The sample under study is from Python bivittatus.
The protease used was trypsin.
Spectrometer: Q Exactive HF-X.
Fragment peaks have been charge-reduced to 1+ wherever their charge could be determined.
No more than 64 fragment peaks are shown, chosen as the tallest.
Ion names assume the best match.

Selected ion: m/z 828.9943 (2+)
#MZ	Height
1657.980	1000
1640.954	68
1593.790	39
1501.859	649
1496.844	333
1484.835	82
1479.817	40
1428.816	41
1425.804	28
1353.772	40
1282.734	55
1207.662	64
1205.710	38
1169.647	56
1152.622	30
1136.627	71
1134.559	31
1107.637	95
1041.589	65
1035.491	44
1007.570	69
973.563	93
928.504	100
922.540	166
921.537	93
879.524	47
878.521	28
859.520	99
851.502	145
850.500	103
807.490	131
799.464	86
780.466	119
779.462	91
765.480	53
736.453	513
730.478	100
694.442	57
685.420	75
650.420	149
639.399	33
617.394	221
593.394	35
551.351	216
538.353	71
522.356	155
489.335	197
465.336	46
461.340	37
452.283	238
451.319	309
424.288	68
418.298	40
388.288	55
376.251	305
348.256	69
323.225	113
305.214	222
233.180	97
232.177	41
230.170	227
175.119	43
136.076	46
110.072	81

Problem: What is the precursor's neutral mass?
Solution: 1655.974 Da, which is the difference m/z − 1.00728 multiplied by 2.

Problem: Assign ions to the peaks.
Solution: 305.21: whole tag, 424.29: a1, 451.32: y1, 452.28: b1, 538.35: y2, 551.35: b2, 639.40: y3, 650.42: b3, 736.45: y4, 779.46: b4, 807.49: y5, 850.50: b5, 878.52: y6, 921.54: b6, 1007.57: y7, 1205.71: y9

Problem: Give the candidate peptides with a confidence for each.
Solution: {"(+304.21)-FVVEAAPTSK(+304.21)": "99%"}

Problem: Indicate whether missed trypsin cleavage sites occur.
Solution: None.

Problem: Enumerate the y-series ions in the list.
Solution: y1, y2, y3, y4, y5, y6, y7 and y9.